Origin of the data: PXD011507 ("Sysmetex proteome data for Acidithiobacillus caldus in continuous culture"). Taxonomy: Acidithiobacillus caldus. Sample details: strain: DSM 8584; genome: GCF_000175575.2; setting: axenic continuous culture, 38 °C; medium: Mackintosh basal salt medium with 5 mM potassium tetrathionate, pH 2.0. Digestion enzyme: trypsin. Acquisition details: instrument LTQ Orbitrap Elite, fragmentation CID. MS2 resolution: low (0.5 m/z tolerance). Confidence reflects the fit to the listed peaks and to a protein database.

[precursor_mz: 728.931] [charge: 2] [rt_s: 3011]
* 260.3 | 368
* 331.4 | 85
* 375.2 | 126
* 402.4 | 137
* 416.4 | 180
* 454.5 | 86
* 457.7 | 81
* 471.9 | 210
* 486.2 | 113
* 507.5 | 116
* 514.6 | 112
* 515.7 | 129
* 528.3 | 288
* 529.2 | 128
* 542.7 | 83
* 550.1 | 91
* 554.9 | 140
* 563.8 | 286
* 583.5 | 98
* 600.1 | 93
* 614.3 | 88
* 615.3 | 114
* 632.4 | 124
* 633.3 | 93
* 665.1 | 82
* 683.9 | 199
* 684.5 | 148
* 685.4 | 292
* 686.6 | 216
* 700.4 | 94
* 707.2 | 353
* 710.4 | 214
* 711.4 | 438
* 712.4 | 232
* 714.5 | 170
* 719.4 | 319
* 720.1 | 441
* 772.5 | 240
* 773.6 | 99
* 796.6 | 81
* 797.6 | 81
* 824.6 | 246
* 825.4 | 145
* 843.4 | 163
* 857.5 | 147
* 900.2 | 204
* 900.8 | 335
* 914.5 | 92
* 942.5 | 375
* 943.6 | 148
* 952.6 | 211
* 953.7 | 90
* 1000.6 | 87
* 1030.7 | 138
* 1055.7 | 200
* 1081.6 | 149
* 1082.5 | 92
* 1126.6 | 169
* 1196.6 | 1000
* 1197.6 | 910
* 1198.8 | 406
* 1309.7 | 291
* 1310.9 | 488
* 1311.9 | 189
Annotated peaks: y(2) 260.3, y(3) 331.4, y(4) 402.4, y(6) 614.3, y(10) 1000.6, b(8) 843.4, b(9) 942.5, b(10) 1055.7, b(11) 1126.6, b(13) 1310.9, b(6) or y(7) 685.4, y(8) or b(7) 772.5, parent-H2O^2 720.1, b(9) M+1 943.6, b(13) M+1 1311.9
ID: TAQRIDSAVIAALK
Match confidence: secure
Not ruled out: none
Modifications: none | Molecular formula: C63H113N19O20 | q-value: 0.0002 | Protein match: Uncharacterized protein (BAE27_04570, A0A1E7YP22) | Protein's organism: Acidithiobacillus caldus | Order not shown by the fragments: T1-R4, I5-A8